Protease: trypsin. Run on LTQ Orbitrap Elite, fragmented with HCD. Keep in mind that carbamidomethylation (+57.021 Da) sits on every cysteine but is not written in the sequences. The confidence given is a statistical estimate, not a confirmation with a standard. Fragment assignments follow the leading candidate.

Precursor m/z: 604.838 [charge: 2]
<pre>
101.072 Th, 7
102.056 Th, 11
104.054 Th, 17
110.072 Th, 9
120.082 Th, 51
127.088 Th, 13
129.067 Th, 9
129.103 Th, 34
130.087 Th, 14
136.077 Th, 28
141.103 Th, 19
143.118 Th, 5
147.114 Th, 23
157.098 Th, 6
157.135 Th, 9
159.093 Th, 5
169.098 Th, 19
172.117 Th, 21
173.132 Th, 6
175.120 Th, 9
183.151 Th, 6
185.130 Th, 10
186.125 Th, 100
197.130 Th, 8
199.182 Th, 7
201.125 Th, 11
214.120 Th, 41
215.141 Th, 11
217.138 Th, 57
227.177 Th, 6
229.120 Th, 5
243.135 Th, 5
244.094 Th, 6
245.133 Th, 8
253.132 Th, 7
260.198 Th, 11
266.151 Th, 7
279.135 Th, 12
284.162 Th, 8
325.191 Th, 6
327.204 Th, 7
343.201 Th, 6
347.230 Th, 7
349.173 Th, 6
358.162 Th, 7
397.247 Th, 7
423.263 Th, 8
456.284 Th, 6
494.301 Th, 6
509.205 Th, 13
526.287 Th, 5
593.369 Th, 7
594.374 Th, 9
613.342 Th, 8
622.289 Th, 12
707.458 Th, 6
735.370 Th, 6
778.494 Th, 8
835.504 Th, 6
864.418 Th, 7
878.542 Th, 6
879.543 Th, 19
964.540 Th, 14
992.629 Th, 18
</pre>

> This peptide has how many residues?
Residues: 10.

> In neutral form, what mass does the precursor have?
By the relation M = (m/z − 1.00728) × 2, M is 1207.661 Da.

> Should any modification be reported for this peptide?
No, none to report.

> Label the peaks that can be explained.
| m/z | ion |
|---|---|
| 147.114 | y1 +K |
| 260.198 | y2 +I |
| 347.230 | y3 +S |
| 494.301 | y4 +F |
| 835.504 | y7 +DIL |
| 964.540 | y8 +E |
| 245.133 | b2 +MI |
| 129.103 | y1-H2O |
| 130.087 | y1-NH3 |
| 217.138 | a2 |
| 358.162 | internal-IED |
| 102.056 | immonium E |
| 104.054 | immonium M |
| 120.082 | immonium F |

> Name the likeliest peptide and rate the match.
MIEDILFSIK
Certainty: 0.99

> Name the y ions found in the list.
y1, y2, y3, y4, y7 and y8.

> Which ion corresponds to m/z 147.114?
The peak at m/z 147.114 comes from y1, that is, the last residue (K), charge 1+.

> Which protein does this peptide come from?
mRNA-binding protein (CAALFM_C701030CA, A0A1D8PQQ7), residues 405 to 414.